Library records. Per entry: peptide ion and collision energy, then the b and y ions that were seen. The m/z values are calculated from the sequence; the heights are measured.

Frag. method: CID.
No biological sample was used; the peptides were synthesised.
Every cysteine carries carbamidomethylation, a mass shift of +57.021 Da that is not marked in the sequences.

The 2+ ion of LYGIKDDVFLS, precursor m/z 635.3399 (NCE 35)
```text
219.134/6 <y2>
277.155/5 <b2>
334.176/4 <b3>
366.202/3 <y3>
447.260/9 <b4>
526.277/25 <b9^2+>
575.355/3 <b5>
578.798/3 <y10^2+>
582.819/100 <b10^2+>
805.409/2 <b7>
823.420/7 <y7>
904.477/16 <b8>
993.525/15 <y9>
1051.546/49 <b9>
```

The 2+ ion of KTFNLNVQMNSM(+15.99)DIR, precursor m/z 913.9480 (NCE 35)
```text
288.203/8 <y2>
604.345/2 <b5>
637.297/3 <y5>
718.388/2 <b6>
751.340/5 <y6>
799.377/3 <y13^2+>
817.457/6 <b7>
849.901/4 <y14^2+>
882.381/100 <y7>
945.515/2 <b8>
1010.439/13 <y8>
1076.556/2 <b9>
1109.508/6 <y9>
1190.599/2 <b10>
1223.551/11 <y10>
1336.635/4 <y11>
1450.678/2 <y12>
1539.693/11 <b13>
1597.746/1 <y13>
1652.777/1 <b14>
1698.794/1 <y14>
```

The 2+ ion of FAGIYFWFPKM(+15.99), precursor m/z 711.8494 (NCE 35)
```text
219.113/5 <b2>
276.134/12 <b3>
294.148/7 <y2>
362.678/3 <y5^2+>
389.218/13 <b4>
391.201/66 <y3>
517.744/2 <y7^2+>
538.269/63 <y4>
552.282/15 <b5>
574.286/2 <y8^2+>
602.797/9 <y9^2+>
638.315/8 <y10^2+>
699.350/18 <b6>
724.349/32 <y5>
871.417/47 <y6>
885.429/34 <b7>
1032.498/53 <b8>
1034.480/100 <y7>
1129.551/5 <b9>
1147.564/4 <y8>
1204.586/18 <y9>
1257.646/7 <b10>
1275.623/2 <y10>
```

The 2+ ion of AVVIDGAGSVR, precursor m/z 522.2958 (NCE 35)
```text
171.113/15 <b2>
175.119/3 <y1>
270.181/38 <b3>
274.187/7 <y2>
361.219/18 <y3>
383.265/26 <b4>
387.709/3 <y8^2+>
418.241/37 <y4>
437.243/100 <y9^2+>
486.777/14 <y10^2+>
489.278/10 <y5>
498.292/40 <b5>
546.299/47 <y6>
555.314/5 <b6>
626.351/25 <b7>
661.326/84 <y7>
683.372/13 <b8>
770.404/8 <b9>
774.410/92 <y8>
869.473/4 <b10>
873.479/51 <y9>
```

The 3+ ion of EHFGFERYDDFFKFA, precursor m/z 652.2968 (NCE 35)
```text
237.123/10 <y2>
267.109/6 <b2>
365.218/3 <y3>
414.177/5 <b3>
512.287/3 <y4>
533.741/1 <b8^2+>
591.254/3 <b9^2+>
604.790/5 <y9^2+>
618.267/1 <b5>
659.355/6 <y5>
669.312/13 <y10^2+>
722.302/5 <b11^2+>
742.846/9 <y11^2+>
771.357/58 <y12^2+>
774.382/6 <y6>
795.836/11 <b12^2+>
844.891/100 <y13^2+>
859.884/8 <b13^2+>
889.409/2 <y7>
```

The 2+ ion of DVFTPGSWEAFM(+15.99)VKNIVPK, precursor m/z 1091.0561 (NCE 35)
```text
343.234/6 <y3>
362.171/4 <b3>
456.318/4 <y4>
463.219/9 <b4>
570.361/11 <y5>
698.456/13 <y6>
704.325/4 <b7>
739.397/6 <y12^2+>
782.913/2 <y13^2+>
797.524/7 <y7>
811.424/2 <y14^2+>
859.950/100 <y15^2+>
863.401/4 <b15^2+>
890.404/4 <b8>
910.474/33 <y16^2+>
919.943/9 <b16^2+>
944.560/13 <y8>
969.477/7 <b17^2+>
984.008/17 <y17^2+>
1018.003/7 <b18^2+>
1019.447/6 <b9>
1033.543/33 <y18^2+>
1162.665/13 <y10>
1237.552/6 <b11>
1291.708/15 <y11>
1384.588/6 <b12>
1477.787/17 <y12>
1483.656/7 <b13>
1611.751/4 <b14>
1621.841/6 <y14>
1718.893/37 <y15>
1725.794/4 <b15>
1838.878/13 <b16>
1937.947/41 <b17>
```